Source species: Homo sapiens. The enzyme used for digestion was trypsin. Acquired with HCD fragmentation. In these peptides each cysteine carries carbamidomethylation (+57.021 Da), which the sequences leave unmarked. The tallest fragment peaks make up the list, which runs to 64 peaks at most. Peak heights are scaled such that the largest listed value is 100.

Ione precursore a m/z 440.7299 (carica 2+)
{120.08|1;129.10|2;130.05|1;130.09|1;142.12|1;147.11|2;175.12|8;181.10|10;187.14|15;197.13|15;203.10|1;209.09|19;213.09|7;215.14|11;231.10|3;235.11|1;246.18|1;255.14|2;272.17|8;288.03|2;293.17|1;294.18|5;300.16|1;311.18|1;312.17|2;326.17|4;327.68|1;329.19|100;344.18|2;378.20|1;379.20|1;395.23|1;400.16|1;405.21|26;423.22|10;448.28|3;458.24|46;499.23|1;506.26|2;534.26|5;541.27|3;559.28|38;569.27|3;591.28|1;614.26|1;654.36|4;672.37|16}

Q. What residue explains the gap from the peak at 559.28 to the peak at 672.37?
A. That is a gap of 113.09, so it matches leucine or isoleucine (L/I) (residue mass 113.08).

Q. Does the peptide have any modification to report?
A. Yes, specifically cyclisation to pyroglutamate on the N-terminus.

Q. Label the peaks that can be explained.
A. 175.12 [y1+ +R], 272.17 [y2+ +P], 329.19 [y3+ +G], 458.24 [y4+ +E], 559.28 [y5+ +T], 672.37 [y6+ +L], 209.09 [b2+ +(pyro)-QP], 423.22 [b4+ +LT], 255.14 [y2-NH3+], 311.18 [y3-H2O+], 312.17 [y3-NH3+], 541.27 [y5-H2O+], 654.36 [y6-H2O+], 327.68 [y6-H2O++], 405.21 [b4-H2O+], 534.26 [b5-H2O+], 591.28 [b6-H2O+], 181.10 [a2+], 294.18 [a3+], 395.23 [a4+], 187.14 [internal LT-CO], 197.13 [internal LT-H2O], 203.10 [internal TE-CO], 213.09 [internal TE-H2O], 215.14 [internal LT], 231.10 [internal TE], 326.17 [internal LTE-H2O], 344.18 [internal LTE]

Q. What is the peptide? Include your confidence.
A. (pyro)-QPLTEGPR (0.99)

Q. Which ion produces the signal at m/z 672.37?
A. The peak at m/z 672.37 is assigned to y6+, which represents the last 6 residues (LTEGPR), charge 1+.

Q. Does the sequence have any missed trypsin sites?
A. The peptide contains none.